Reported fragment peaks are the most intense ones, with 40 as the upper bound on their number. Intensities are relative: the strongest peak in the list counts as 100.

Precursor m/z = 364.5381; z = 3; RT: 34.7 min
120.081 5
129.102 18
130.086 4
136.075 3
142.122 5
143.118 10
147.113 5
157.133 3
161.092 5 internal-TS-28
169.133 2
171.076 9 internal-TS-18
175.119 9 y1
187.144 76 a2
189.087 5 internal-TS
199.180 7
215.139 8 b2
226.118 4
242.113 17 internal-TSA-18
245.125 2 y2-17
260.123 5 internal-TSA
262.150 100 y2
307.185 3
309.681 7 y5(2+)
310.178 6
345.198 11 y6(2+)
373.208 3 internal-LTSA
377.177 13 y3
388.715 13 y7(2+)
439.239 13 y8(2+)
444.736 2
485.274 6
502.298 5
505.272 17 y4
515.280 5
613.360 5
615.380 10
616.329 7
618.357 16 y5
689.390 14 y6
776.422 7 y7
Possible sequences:
* TLTSALKDSR (0.99)
Molecular formula: C45H82N14O17
Theoretical neutral mass: 1090.5982 Da
Precursor error: -5.3 ppm
Intensity explained: 75%
Order taken from the database: T1-L2

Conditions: The sample under study is from Homo sapiens. Fragmentation used: HCD.